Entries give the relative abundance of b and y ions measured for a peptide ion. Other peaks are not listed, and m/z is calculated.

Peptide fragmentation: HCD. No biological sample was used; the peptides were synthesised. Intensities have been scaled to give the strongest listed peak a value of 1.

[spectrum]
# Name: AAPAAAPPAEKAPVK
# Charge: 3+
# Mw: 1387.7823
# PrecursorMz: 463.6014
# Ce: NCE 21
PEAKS
143.081:0.231[b2]  147.113:0.070[y1]  240.134:0.159[b3]
311.171:0.205[b4]  343.234:0.026[y3]  382.208:0.047[b5]
414.271:0.033[y4]  420.253:0.047[y8^2]  453.246:0.038[b6]
468.779:0.370[y9^2]  504.298:0.201[y10^2]  539.816:0.527[y11^2]
542.366:0.027[y5]  575.335:0.477[y12^2]  623.861:1.000[y13^2]
659.380:0.021[y14^2]  671.409:0.033[y6]  839.499:0.052[y8]
936.551:0.100[y9]

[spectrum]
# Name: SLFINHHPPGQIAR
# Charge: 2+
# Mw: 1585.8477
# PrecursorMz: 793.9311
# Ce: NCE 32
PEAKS
175.119:0.036[y1]  201.123:0.051[b2]  246.156:0.011[y2]
348.192:0.103[b3]  359.240:0.009[y3]  369.716:0.023[y7^2]
438.246:0.023[y8^2]  461.276:0.022[b4]  487.299:0.004[y4]
506.775:0.023[y9^2]  544.320:0.017[y5]  563.797:0.024[y10^2]
575.319:0.020[b5]  614.815:0.008[b11^2]  620.339:0.025[y11^2]
641.373:0.079[y6]  671.357:0.005[b12^2]  693.873:0.043[y12^2]
712.378:0.136[b6]  738.426:1.000[y7]  750.415:0.005[y13^2]
849.437:0.149[b7]  875.485:0.245[y8]  946.489:0.007[b8]
1012.544:0.074[y9]  1126.586:0.081[y10]  1228.622:0.004[b11]
1239.671:0.019[y11]  1341.706:0.005[b12]  1386.739:0.008[y12]
1412.743:0.008[b13]

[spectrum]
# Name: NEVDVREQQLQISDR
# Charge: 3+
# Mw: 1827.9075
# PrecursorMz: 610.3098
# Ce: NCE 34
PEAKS
175.119:0.200[y1]  244.093:0.246[b2]  290.146:0.019[y2]
309.664:0.004[y5^2]  343.161:0.048[b3]  377.178:0.112[y3]
458.188:0.011[b4]  490.262:0.176[y4]  549.762:0.008[b9^2]
618.321:0.198[y5]  636.836:0.092[y10^2]  686.371:1.000[y11^2]
726.876:0.014[b12^2]  731.405:0.114[y6]  743.884:0.577[y12^2]
793.418:0.536[y13^2]  857.940:0.079[y14^2]  859.463:0.036[y7]
970.459:0.028[b8]  987.522:0.021[y8]  1098.517:0.028[b9]
1116.564:0.035[y9]  1211.601:0.007[b10]

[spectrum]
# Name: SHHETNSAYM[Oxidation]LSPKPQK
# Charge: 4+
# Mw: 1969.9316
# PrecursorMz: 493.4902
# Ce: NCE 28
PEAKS
147.113:0.204[y1]  225.098:0.113[b2]  296.627:0.099[b5^2]
353.649:0.235[b6^2]  362.157:0.087[b3]  372.224:0.445[y3]
397.165:0.185[b7^2]  432.683:0.137[b8^2]  472.765:0.100[y8^2]
491.200:0.121[b4]  491.214:0.121[b13^3]  494.254:1.000[y13^3]
514.215:0.205[b9^2]  554.297:0.160[y9^2]  587.733:0.130[b10^2]
597.372:0.338[y5]  633.332:0.103[y11^2]  684.404:0.185[y6]
797.488:0.158[y7]

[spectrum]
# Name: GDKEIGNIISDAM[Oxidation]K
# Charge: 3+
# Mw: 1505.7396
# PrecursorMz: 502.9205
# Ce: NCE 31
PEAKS
147.113:0.116[y1]  173.056:0.013[b2]  284.126:0.018[y5^2]
294.148:0.084[y2]  301.151:0.019[b3]  340.668:0.051[y6^2]
357.674:0.040[b7^2]  365.185:0.152[y3]  414.217:0.045[b8^2]
430.193:0.091[b4]  480.212:0.108[y4]  543.277:0.080[b5]
567.244:1.000[y5]  600.299:0.061[b6]  680.328:0.439[y6]
714.342:0.353[b7]  793.412:0.057[y7]  827.426:0.278[b8]

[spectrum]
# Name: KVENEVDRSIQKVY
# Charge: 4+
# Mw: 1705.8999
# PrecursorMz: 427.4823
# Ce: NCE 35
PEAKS
182.081:1.000[y1]  228.171:0.227[b2]  281.150:0.303[y2]
300.653:0.036[b5^2]  357.213:0.278[b3]  409.245:0.130[y3]
447.264:0.122[y7^2]  471.256:0.273[b4]  485.751:0.030[b8^2]
504.777:0.836[y8^2]  537.303:0.125[y4]  554.311:0.228[y9^2]
600.299:0.819[b5]  699.367:0.200[b6]

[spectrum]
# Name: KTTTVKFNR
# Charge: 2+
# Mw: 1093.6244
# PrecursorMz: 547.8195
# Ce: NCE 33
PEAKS
175.119:1.000[y1]  230.150:0.096[b2]  289.162:0.101[y2]
332.200:0.046[y5^2]  382.724:0.057[y6^2]  433.248:0.295[y7^2]
436.230:0.224[y3]  483.772:0.349[y8^2]  531.314:0.061[b5]
564.325:0.562[y4]  663.394:0.323[y5]  764.441:0.391[y6]
865.489:0.962[y7]  966.537:0.836[y8]

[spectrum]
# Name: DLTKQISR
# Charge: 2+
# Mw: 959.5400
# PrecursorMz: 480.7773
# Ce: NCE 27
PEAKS
175.119:0.120[y1]  229.118:0.348[b2]  262.151:0.144[y2]
316.198:0.218[y5^2]  330.166:0.151[b3]  366.722:1.000[y6^2]
375.235:0.242[y3]  423.264:0.536[y7^2]  458.261:0.043[b4]
503.294:0.773[y4]  586.320:0.052[b5]  631.389:0.358[y5]
699.404:0.028[b6]  732.436:0.484[y6]  786.436:0.018[b7]

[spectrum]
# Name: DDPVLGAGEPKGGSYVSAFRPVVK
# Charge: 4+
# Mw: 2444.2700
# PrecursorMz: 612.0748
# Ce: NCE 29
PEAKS
147.113:0.124[y1]  173.128:0.019[y3^2]  231.061:0.122[b2]
246.181:0.038[y2]  328.114:0.149[b3]  427.182:0.104[b4]
452.274:0.038[y8^2]  501.808:0.033[y9^2]  531.303:0.169[y15^3]
540.266:0.062[b5]  540.272:0.062[b11^2]  593.325:0.082[y17^3]
597.288:0.037[b6]  597.293:0.037[b13^2]  598.404:0.020[y5]
617.004:0.074[y18^3]  636.011:0.641[y19^3]  655.367:0.035[y12^2]
673.706:1.000[y20^3]  683.878:0.101[y13^2]  706.728:0.180[y21^3]
734.039:0.017[b22^3]  739.079:0.315[y22^3]  745.472:0.044[y6]
747.925:0.021[y14^2]  796.451:0.244[y15^2]  816.509:0.021[y7]
889.483:0.065[y17^2]  903.541:0.098[y8]  925.002:0.025[y18^2]
953.513:0.118[y19^2]  1002.609:0.019[y9]  1010.055:0.089[y20^2]

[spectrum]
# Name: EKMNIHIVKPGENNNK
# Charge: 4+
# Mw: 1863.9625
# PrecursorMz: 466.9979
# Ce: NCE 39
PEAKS
131.081:0.060[y2^2]  147.113:0.440[y1]  258.145:0.088[b2]
261.156:0.092[y2]  375.199:0.112[y3]  386.683:0.265[y7^2]
389.185:0.031[b3]  417.226:0.135[y11^3]  450.730:0.119[y8^2]
489.242:0.175[y4]  500.265:0.067[y9^2]  618.284:0.103[y5]
625.336:0.160[y11^2]  675.306:0.302[y6]  738.900:0.031[y13^2]
753.371:0.052[b6]  772.358:1.000[y7]  900.453:0.170[y8]
999.522:0.135[y9]

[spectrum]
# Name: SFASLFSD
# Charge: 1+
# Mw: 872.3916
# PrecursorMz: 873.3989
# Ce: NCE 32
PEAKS
221.077:0.183[y2]  235.108:1.000[b2]  306.145:0.650[b3]
368.145:0.287[y3]  393.177:0.532[b4]  506.261:0.267[b5]

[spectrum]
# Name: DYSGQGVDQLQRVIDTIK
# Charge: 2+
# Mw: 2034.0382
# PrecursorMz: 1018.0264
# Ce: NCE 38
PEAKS
147.113:1.000[y1]  260.197:0.408[y2]  279.098:0.562[b2]
361.245:0.354[y3]  366.130:0.149[b3]  476.271:0.132[y4]
589.356:0.193[y5]  972.584:0.138[y8]  1085.668:0.107[y9]
1213.726:0.156[y10]  1328.753:0.140[y11]  1427.822:0.129[y12]
1484.843:0.167[y13]

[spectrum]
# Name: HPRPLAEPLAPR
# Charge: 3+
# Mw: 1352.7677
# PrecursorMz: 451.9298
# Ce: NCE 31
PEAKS
175.119:0.114[y1]  235.119:0.028[b2]  272.172:0.058[y2]
277.176:0.165[y5^2]  301.182:0.031[b5^2]  336.701:0.042[b6^2]
343.209:0.103[y3]  401.222:0.177[b7^2]  449.748:0.029[b8^2]
456.293:0.078[y4]  506.290:0.022[b9^2]  553.346:0.290[y5]
560.335:0.026[y10^2]  608.862:1.000[y11^2]  672.394:0.041[b6]
801.437:0.085[b7]  963.562:0.077[y9]

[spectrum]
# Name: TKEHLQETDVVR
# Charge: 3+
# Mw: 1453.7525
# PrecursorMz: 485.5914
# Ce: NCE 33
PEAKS
175.119:0.414[y1]  230.150:0.187[b2]  248.629:0.072[b4^2]
274.187:0.306[y2]  295.169:0.092[y5^2]  305.171:0.101[b5^2]
359.193:0.055[b3]  369.201:0.342[b6^2]  373.256:0.676[y3]
423.719:0.056[y7^2]  433.722:0.270[b7^2]  480.261:0.474[y8^2]
484.246:0.107[b8^2]  488.283:0.924[y4]  496.251:0.471[b4]
541.759:0.166[b9^2]  548.791:0.308[y9^2]  589.330:1.000[y5]
609.336:0.240[b5]  613.312:0.475[y10^2]  677.360:0.443[y11^2]
718.373:0.941[y6]  737.394:0.078[b6]  846.432:0.388[y7]
866.437:0.061[b7]  959.516:0.233[y8]  1082.511:0.033[b9]
1096.575:0.023[y9]